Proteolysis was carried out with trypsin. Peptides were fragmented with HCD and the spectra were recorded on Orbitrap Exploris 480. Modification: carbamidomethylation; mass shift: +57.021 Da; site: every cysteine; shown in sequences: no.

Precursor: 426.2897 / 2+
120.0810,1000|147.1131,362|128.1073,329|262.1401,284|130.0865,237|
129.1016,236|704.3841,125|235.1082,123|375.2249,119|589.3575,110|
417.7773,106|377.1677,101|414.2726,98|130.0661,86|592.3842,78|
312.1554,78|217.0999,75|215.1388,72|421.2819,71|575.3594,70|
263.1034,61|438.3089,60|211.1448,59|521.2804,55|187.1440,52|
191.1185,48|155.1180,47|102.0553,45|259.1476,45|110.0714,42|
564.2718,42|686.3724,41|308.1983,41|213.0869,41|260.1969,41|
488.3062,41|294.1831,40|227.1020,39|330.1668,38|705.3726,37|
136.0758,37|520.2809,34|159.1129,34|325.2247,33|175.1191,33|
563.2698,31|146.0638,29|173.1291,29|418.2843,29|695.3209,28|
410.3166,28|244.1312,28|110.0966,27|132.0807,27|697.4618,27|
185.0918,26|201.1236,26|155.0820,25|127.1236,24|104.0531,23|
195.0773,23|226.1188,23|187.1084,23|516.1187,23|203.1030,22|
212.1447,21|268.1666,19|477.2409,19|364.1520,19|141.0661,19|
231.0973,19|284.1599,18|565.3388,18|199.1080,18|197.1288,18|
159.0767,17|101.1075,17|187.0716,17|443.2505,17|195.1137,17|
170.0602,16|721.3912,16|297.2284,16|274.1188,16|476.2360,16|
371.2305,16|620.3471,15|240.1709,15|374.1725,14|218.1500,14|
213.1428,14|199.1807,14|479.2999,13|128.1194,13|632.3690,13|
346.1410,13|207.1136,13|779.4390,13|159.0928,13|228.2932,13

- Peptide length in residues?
  The peptide is 8 residues long.

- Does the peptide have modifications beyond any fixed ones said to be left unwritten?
  Yes: an acetaldehyde adduct on the N-terminus.

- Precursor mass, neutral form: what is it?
  In daltons, 850.565, from (m/z − 1.00728) × 2.

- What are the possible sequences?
  [Delta:H(2)C(2)]-KGIIPGIK (highly likely, 90%)

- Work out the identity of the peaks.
  147.1131 y1, 260.1969 y2, 414.2726 y4, 697.4618 y7, 155.1180 b1, 325.2247 b3, 438.3089 b4, 592.3842 b6, 129.1016 y1-H2O, 130.0865 y1-NH3, 195.1137 b2-NH3, 308.1983 b3-NH3, 421.2819 b4-NH3, 211.1448 b4-NH3^2+, 575.3594 b6-NH3, 127.1236 a1, 297.2284 a3, 410.3166 a4, 417.7773 parent-NH3^2+, 268.1666 int(IPG), 101.1075 imm K